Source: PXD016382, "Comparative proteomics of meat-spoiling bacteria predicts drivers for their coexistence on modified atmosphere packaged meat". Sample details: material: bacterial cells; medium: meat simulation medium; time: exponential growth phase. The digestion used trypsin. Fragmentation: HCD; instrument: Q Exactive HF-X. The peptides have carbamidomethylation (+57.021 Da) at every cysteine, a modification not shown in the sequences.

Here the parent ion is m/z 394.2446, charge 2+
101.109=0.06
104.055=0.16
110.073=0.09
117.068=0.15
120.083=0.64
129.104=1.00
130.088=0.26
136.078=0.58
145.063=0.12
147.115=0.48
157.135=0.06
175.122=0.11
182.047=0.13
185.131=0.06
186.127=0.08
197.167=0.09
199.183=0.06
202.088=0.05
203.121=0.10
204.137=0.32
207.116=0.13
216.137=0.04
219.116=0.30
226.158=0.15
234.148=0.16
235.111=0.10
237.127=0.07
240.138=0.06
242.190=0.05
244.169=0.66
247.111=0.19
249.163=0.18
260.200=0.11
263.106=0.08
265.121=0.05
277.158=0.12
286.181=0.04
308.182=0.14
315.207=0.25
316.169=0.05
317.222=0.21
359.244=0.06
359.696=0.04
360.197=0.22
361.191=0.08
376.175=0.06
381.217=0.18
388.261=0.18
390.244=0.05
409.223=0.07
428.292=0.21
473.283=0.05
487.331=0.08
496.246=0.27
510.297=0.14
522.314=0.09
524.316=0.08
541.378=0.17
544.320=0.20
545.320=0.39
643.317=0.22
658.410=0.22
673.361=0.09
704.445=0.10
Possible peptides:
1) T(-h2o)YIIAPK 90%
Molecular formula: C39H62N8O9 | Monoisotopic mass: 786.4640 Da | Precursor mass error: +13.5 ppm | Explained intensity: 45% | Stretches of unproven order: none
Interpreted peaks: 101.11 [imm. K], 129.10 [y1-H2O], 130.09 [y1-NH3], 136.08 [imm. Y], 147.12 [y1], 219.12 [a2], 226.16 [y2-H2O], 244.17 [y2], 247.11 [b2], 315.21 [y3], 360.20 [b3], 390.24 [internal YII], 428.29 [y4], 473.28 [b4], 541.38 [y5], 544.32 [b5], 704.45 [y6]